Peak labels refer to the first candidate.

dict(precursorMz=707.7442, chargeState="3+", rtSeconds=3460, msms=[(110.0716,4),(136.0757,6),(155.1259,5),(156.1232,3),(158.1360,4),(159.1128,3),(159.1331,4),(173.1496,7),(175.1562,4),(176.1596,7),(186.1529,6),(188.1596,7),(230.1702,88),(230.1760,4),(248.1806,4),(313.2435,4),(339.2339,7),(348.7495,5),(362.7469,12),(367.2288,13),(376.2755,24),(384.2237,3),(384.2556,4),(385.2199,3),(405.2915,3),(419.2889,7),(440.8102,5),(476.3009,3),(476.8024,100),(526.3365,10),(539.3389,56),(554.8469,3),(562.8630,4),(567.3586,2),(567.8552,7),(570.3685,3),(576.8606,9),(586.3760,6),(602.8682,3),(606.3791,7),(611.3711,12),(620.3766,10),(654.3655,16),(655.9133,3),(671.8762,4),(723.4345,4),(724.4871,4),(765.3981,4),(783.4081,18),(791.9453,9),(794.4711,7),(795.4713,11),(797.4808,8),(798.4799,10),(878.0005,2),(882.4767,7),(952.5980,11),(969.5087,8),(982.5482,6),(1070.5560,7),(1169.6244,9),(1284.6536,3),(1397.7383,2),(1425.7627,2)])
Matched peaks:
H immonium 110.0716
Y immonium 136.0757
tag ion 230.1702
a1+ 339.2339
b2++ 362.7469
b1+ 367.2288
y1+ 376.2755
b3++ 419.2889
b4++ 476.8024
b5++ 526.3365
y2+ 539.3389
b6-H2O++ 567.8552
b6++ 576.8606
int(K(tmt)LD) 586.3760
b7-H2O++ 611.3711
b7++ 620.3766
y3+ 654.3655
b2+ 724.4871
y4-H2O+ 765.3981
y4+ 783.4081
b10++ 791.9453
y11++ 878.0005
y5+ 882.4767
b4+ 952.5980
y6+ 969.5087
y7+ 1070.5560
y8+ 1169.6244
y9+ 1284.6536
y10+ 1397.7383
Candidate: (tmt)-HK(tmt)LDVTSVEDYK(tmt)
Assignment confidence: high, 99%
Molecular formula: C87[13C]12H160N19[15N]3O28; Calculated monoisotopic mass: 2120.2086 Da; Mass error: +1.0 ppm; Share of listed intensity explained: 74%; Bond coverage: 11 of 11; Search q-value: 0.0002; From protein: T-complex protein 1 subunit epsilon (CCT5, P48643); Taxon: Homo sapiens; Precursor neutral mass: 2120.211 Da

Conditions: Sampled organism(s): Homo sapiens. Enzyme used for proteolysis: trypsin. Acquisition: HCD on Q Exactive HF.